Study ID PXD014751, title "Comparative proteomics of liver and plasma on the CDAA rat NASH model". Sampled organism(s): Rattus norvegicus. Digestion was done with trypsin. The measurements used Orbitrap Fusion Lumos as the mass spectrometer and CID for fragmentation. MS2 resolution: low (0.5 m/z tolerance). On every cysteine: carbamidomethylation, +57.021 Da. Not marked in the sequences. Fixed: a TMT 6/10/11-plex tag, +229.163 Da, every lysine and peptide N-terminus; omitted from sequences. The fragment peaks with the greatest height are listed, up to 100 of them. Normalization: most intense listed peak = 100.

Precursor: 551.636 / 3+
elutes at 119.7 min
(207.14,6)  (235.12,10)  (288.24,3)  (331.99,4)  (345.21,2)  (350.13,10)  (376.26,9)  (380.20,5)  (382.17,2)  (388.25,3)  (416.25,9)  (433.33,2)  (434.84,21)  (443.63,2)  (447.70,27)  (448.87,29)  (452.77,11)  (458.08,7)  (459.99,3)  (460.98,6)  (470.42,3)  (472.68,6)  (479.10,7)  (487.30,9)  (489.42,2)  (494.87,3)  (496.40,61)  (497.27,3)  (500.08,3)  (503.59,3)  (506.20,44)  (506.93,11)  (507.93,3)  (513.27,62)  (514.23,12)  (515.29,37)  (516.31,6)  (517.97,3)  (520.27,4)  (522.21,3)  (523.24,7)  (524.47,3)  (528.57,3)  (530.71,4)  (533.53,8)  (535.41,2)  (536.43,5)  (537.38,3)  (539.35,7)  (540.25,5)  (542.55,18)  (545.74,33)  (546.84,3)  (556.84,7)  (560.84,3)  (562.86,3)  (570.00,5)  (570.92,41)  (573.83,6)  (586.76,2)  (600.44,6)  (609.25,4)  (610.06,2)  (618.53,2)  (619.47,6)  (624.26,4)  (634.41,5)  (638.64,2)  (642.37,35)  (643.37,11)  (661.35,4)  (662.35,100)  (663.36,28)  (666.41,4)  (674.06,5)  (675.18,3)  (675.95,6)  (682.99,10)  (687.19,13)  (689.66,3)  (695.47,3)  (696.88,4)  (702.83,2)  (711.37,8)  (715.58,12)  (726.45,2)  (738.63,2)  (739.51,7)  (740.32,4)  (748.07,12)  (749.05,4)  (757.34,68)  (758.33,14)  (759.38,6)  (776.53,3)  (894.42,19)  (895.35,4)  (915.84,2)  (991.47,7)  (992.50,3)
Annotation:
513.27: y5
642.37: y6 +E
757.34: y7 +D
894.42: y8 +H
447.70: y8²⁺
991.47: y9 +P
496.40: y9²⁺
515.29: b3 +SVV
662.35: b4 +F
448.87: b6²⁺ +PH
506.20: b7²⁺ +D
570.92: b8²⁺ +E
711.37: b11²⁺ +PLA
388.25: a2
487.30: a3
416.25: y4 or b2
545.74: precursor-H2O³⁺
514.23: y5+i
516.31: b3+i
643.37: y6+i
663.36: b4+i
758.33: y7+i
895.35: y8+i
992.50: y9+i
Best candidate: SVVFPHDEPLAGR
Confidence in the match: 99%
Theoretical neutral mass: 1651.8885 Da; Bond coverage: 7 of 12; Protein: Sarcosine dehydrogenase, mitochondrial (Sardh, Q64380); Residues whose order the peaks leave open: S1-V3, P9-A11, G12-R13